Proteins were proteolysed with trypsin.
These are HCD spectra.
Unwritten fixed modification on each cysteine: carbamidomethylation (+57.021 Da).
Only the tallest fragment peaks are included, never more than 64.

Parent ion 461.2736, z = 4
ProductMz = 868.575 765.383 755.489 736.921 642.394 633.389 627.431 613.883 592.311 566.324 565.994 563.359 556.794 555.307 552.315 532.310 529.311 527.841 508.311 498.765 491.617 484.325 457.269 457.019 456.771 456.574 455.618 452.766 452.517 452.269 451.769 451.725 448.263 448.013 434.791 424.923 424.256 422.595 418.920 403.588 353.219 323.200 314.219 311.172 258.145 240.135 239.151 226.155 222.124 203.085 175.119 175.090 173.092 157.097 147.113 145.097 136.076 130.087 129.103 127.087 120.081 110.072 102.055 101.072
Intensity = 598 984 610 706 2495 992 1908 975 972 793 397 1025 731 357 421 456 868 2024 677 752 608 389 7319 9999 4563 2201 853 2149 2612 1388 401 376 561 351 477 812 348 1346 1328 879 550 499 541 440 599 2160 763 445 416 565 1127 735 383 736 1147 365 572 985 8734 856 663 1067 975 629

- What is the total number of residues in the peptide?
  It contains 15 residues.

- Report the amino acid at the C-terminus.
  Residue: lysine (K).

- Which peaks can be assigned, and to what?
  y1 +K: 147.11
y4 +EQK: 532.31
y5^2+ +L: 323.20
y7^2+ +KE: 451.77
y8^2+ +I: 508.31
y10^3+ +EK: 424.92
y12^2+ +AE: 736.92
y12^3+: 491.62
y13^3+ +I: 529.31
b14^3+: 565.99
y1-H2O: 129.10
y1-NH3: 130.09
y4-NH3^2+: 258.15
y9-H2O^2+: 563.36
b2-H2O: 239.15
b2-NH3: 240.14
b3-NH3: 353.22
b4-NH3: 424.26
b5-H2O: 552.32
a1: 101.07
precursor-H2O^4+: 456.77
precursor-NH3^4+: 457.02
imm. E: 102.06
precursor-NH3^4+ M+1: 457.27
b14^3+ M+1: 566.32

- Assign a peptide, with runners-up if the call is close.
  QKIAEEKIKELEQKK 99%

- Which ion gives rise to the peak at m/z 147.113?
  m/z 147.113: y1, the last residue (K), charge 1+.